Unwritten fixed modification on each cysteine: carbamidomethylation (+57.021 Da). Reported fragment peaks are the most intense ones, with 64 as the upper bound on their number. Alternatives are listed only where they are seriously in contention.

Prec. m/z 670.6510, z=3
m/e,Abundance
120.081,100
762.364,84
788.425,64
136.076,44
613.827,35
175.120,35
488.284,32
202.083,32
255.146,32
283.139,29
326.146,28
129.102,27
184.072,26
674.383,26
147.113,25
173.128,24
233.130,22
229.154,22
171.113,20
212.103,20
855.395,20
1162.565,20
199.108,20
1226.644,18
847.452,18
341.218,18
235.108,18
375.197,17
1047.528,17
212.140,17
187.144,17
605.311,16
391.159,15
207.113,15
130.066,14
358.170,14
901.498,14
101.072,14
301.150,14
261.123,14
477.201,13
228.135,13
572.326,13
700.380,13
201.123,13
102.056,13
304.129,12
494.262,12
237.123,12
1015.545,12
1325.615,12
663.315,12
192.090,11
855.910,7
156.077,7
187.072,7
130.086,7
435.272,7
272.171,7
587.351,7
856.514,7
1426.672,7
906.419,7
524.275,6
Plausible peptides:
1. [Carbamyl]-GTVGEPTYDAEFQHFLR | 99%
Modified residues: carbamylation on the N-terminus
Formula: C90H128N24O29
Error: +1.6 ppm
Intensity explained: 49%
Source protein: Cytoplasmic dynein 1 heavy chain 1 (DYNC1H1, Q14204)
Location: 3894-3910
Annotated peaks: 175.120 -> y1, 435.272 -> y3, 572.326 -> y4, 700.380 -> y5, 847.452 -> y6, 1047.528 -> y8, 524.275 -> y8 2+, 1162.565 -> y9, 1325.615 -> y10, 663.315 -> y10 2+, 1426.672 -> y11, 762.364 -> y12 2+, 855.395 -> y14 2+, 202.083 -> b2, 301.150 -> b3, 358.170 -> b4, 184.072 -> b2-H2O, 283.139 -> b3-H2O, 171.113 -> int(PT-CO), 173.128 -> int(TV-CO), 187.072 -> int(GE), 199.108 -> int(PT), 201.123 -> int(TV), 101.072 -> imm(Q), 102.056 -> imm(E), 120.081 -> imm(F), 136.076 -> imm(Y)
Further peaks fit a co-eluting peptide: FSSSLPYPNNLNSVLAER (3+, m/z 670.01): 235.108 -> b2, 375.197 -> y3, 488.284 -> y4, 587.351 -> y5, 674.383 -> y6, 788.425 -> y7, 1015.545 -> y9, 1226.644 -> y11

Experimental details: The sample comes from Homo sapiens. The sample: material: cell line; strain: TOV112DR. Enzyme: trypsin. The fragmentation method was HCD.